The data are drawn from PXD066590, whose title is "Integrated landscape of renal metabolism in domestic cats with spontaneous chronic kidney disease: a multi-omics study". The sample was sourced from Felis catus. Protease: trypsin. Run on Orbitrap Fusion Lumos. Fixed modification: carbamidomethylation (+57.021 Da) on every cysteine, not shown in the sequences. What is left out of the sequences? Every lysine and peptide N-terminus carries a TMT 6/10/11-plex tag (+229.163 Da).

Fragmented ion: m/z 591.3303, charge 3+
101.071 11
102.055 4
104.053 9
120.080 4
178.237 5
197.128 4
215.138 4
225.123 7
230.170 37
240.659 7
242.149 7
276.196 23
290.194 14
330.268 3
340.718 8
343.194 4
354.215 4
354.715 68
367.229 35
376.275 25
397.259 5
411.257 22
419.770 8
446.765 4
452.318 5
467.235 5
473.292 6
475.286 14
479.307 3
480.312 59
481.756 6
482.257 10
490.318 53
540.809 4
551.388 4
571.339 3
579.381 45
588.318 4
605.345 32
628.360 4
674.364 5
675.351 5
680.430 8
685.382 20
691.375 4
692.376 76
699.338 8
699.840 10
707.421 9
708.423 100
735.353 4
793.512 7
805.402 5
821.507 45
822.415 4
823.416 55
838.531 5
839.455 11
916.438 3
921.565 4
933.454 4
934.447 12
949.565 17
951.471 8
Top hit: HLVELQMSDNK
Assignment confidence: secure, 99%
PTMs: only the fixed ones
Chemical formula: C71[13C]8H132N18[15N]2O23S
Mass error: -0.7 ppm
Share of listed intensity explained: 81%
Bond coverage: 10 of 10
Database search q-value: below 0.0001
Protein match: Ribonuclease inhibitor (RNH1, A0ABI7W5Q9)
Location: 380-390
Explained peaks:
ion	m/z
y1	376.275
y2	490.318
y3	605.345
y4	692.376
y5	823.416
y6	951.471
b1	367.229
b2	480.312
b2²⁺	240.659
b3	579.381
b3²⁺	290.194
b4	708.423
b4²⁺	354.715
b5	821.507
b5²⁺	411.257
b6	949.565
b6²⁺	475.286
b7²⁺	540.809
y2-NH3	473.292
y3-NH3	588.318
y4-H2O	674.364
y4-NH3	675.351
y5-H2O	805.402
y6-NH3	934.447
y6-H2O²⁺	467.235
a2	452.318
a3	551.388
a4	680.430
a5	793.512
a6	921.565
internal-LQ	242.149
immonium Q	101.071
immonium E	102.055
immonium M	104.053
intact tag	230.170